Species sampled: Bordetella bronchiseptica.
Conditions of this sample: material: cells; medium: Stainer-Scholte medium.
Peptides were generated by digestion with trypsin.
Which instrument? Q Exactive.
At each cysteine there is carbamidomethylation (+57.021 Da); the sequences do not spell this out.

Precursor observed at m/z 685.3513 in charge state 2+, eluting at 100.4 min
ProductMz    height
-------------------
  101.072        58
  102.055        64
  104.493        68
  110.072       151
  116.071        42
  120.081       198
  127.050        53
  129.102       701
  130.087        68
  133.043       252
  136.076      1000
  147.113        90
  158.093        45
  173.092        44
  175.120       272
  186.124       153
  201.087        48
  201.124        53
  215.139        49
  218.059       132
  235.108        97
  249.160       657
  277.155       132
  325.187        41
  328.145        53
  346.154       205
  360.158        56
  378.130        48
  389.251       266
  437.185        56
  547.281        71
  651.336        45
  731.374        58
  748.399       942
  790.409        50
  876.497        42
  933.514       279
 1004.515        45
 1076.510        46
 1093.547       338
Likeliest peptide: YICGKPFDTIR
Confidence in the match: 99%
Modified residues: only the fixed ones | Elemental formula: C62H96N16O17S | Error: +1.5 ppm | Cleavages seen: 6 of 10 | From protein: Lipopolysaccharide export system protein LptA (lptA, A0ABR4RLK4) | Residues: 140-150 | Protein's organism: Bordetella bronchiseptica | Residues the ladder does not order: Y1-I2, P6-D8, T9-I10
Fragment assignments: y1 = 175.120 | y3 = 389.251 | y6 = 748.399 | y7 = 876.497 | y8 = 933.514 | y9 = 1093.547 | y9(2+) = 547.281 | b2 = 277.155 | b3 = 437.185 | y1-NH3 = 158.093 | y6-NH3 = 731.374 | y9-NH3 = 1076.510 | a2 = 249.160 | internal-GK = 186.124 | internal-TI = 215.139 | internal-CG = 218.059 | internal-CGK = 346.154 | internal-PFD = 360.158 | imm(F) = 120.081 | imm(C(cam)) = 133.043 | imm(Y) = 136.076